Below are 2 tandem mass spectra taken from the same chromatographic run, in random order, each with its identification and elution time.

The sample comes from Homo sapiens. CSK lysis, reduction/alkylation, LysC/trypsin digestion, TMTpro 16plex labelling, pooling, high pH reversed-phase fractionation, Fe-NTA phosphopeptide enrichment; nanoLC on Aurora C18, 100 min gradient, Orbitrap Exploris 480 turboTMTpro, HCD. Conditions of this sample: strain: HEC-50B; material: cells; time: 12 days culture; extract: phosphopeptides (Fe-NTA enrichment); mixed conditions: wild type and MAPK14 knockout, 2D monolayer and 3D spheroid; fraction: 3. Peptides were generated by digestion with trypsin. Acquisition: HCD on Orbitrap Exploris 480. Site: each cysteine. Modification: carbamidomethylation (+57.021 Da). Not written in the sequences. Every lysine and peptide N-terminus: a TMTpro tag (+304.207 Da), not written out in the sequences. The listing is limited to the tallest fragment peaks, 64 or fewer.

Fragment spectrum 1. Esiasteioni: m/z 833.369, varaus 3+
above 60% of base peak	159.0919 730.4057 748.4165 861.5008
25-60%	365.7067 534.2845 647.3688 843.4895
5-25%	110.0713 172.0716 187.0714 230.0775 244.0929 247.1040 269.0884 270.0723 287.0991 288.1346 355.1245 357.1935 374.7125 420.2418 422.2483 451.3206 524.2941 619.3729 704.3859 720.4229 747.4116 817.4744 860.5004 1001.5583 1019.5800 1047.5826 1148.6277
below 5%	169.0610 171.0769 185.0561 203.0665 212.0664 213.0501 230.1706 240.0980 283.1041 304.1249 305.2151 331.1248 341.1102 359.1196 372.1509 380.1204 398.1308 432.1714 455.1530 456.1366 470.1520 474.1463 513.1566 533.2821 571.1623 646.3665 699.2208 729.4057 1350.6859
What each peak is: 247.1040 y2+, 304.1249 y3+, 420.2418 b1+, 534.2845 b2+, 647.3688 b3+, 748.4165 b4+, 861.5008 b5+, 1047.5826 b6+, 1148.6277 b7+, 1350.6859 b9+, 230.0775 y2-NH3+, 287.0991 y3-NH3+, 730.4057 b4-H2O+, 843.4895 b5-H2O+, 619.3729 a3+, 720.4229 a4+, 1019.5800 a6+, 169.0610 int GE-H2O, 172.0716 int GN, 185.0561 int SD-H2O, 187.0714 int GE, 203.0665 int SD, 244.0929 int DQ, 288.1346 int WT, 331.1248 int SDQ, 359.1196 int QDD, 372.1509 int DQQ, 432.1714 int TSDQ, 474.1463 int QDDD, 159.0919 immonium W, 305.2151 intact tag
Best candidate: DNLTLWTSDQQDDDGGEGNN [99%]
Retention time: 60.4 min

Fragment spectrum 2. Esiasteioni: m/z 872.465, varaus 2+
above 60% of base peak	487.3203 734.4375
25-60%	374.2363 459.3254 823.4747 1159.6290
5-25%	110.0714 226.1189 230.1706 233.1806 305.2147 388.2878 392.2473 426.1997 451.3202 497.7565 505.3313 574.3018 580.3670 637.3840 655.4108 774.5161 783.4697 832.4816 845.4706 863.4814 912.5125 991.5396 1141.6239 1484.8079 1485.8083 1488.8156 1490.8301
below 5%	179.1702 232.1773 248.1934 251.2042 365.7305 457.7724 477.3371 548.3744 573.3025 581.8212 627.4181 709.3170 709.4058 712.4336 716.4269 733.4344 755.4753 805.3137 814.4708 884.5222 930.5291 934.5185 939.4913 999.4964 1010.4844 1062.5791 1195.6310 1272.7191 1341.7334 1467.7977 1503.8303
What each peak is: 451.3202 y1+, 580.3670 y2+, 637.3840 y3+, 734.4375 y4+, 863.4814 y5+, 934.5185 y6+, 991.5396 y7+, 1062.5791 y8+, 1159.6290 y9+, 1272.7191 y10+, 1010.4844 b7+, 716.4269 y4-H2O+, 845.4706 y5-H2O+, 1141.6239 y9-H2O+, 487.3203 b2-H3PO4+, 655.4108 b4-H3PO4+, 712.4336 b5-H3PO4+, 783.4697 b6-H3PO4+, 912.5125 b7-H3PO4+, 1195.6310 b10-H3PO4+, 823.4747 precursor-H3PO4++, 226.1189 int PAG, 426.1997 int PAGAE, 305.2147 intact tag
Best candidate: S(ph)IPAGAEPGEK [99%]
Retention time: 43.5 min